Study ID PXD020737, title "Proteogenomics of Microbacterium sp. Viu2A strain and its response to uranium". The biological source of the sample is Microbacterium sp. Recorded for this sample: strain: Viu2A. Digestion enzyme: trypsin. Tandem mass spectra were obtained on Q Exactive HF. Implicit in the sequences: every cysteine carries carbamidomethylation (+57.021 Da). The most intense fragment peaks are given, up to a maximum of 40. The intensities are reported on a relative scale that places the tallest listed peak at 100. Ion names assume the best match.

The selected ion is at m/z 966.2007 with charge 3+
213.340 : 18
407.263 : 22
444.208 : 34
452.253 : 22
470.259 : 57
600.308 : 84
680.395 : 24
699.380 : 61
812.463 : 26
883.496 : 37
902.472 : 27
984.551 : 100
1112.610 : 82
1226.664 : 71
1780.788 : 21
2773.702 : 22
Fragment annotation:
444.208	y4+
600.308	y5+ +R
699.380	y6+ +V
812.463	y7+ +I
883.496	y8+ +A
984.551	y9+ +T
1112.610	y11+ +GA
1226.664	y12+ +N
470.259	b5+
680.395	b7+ +PI
452.253	b5-H2O+
407.263	internal PVPI
Assignment: TATPVPIPQGAPVAVSAINGATAIVRPVND, high
Molecular formula: C128H214N36O40; Precursor error: -0.5 ppm; Bonds covered: 10 of 29; Stretches of unproven order: T1-V5, P6-I7, P8-I18, G20-A21, P27-D30